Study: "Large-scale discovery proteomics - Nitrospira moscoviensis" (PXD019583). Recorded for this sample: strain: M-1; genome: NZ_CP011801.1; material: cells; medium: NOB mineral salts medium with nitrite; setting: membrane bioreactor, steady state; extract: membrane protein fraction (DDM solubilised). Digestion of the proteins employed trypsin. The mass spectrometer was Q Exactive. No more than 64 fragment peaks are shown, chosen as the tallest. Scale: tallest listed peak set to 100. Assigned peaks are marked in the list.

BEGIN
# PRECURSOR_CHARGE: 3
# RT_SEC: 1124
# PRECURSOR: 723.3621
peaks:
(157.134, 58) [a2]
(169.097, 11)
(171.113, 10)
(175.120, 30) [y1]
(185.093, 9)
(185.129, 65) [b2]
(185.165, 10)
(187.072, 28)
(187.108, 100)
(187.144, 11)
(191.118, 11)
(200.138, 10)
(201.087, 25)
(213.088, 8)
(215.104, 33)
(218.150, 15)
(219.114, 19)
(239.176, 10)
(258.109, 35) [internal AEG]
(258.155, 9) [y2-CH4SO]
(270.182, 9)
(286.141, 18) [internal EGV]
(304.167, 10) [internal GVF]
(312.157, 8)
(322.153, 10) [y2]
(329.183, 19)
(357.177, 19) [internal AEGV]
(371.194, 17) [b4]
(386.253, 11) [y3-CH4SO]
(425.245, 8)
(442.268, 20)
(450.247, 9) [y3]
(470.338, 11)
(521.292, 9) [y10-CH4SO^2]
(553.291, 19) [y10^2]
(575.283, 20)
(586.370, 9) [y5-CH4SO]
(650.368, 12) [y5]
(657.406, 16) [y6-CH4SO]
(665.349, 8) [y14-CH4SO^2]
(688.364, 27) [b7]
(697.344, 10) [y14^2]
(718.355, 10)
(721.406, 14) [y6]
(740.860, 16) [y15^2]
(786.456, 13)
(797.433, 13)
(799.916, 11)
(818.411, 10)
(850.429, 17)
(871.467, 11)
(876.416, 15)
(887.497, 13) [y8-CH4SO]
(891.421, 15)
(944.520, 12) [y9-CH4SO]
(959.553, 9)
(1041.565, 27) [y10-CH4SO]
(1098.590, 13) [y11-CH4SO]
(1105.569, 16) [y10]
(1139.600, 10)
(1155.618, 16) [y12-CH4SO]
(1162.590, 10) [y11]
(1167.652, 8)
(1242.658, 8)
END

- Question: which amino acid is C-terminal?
  R (arginine).

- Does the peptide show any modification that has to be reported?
  Yes - oxidation on M21.

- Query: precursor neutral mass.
  Evaluating 3 × (m/z − 1.00728) gives 2167.064 Da.

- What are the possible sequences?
  LAEGVFASSSGGPGTEATVKM[Oxidation]R
Match confidence: very high
Not ruled out: nothing close

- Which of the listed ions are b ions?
  b2, b4 and b7.